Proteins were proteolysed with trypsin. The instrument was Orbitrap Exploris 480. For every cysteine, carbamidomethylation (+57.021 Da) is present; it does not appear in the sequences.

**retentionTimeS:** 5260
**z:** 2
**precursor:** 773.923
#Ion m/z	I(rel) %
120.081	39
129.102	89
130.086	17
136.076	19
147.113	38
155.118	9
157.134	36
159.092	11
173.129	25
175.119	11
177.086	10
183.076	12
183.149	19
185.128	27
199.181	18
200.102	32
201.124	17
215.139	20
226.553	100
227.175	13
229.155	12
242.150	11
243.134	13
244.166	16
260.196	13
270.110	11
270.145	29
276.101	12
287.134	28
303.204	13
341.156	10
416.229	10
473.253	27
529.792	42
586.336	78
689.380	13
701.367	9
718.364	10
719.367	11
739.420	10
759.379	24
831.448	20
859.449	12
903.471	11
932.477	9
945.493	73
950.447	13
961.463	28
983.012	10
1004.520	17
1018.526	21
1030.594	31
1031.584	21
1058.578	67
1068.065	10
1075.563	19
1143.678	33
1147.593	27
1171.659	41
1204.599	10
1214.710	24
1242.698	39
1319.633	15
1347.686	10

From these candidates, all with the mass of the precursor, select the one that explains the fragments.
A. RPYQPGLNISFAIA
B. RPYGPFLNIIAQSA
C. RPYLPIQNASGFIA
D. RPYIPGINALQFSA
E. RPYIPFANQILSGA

RPYGPFLNIIAQSA, choice B. b and y ions matched to peaks: 0 for A, 11 for B, 0 for C, 1 for D and 0 for E.

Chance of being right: 0.99
Fragment matches: 120.081 [immonium F], 136.076 [immonium Y], 177.086 [y2], 287.134 [y3-18], 416.229 [b7^2+], 473.253 [b8^2+], 529.792 [b9^2+], 586.336 [b10^2+], 718.364 [b6], 831.448 [b7], 945.493 [b8], 1058.578 [b9], 1171.659 [b10], 1214.710 [a11], 1242.698 [b11]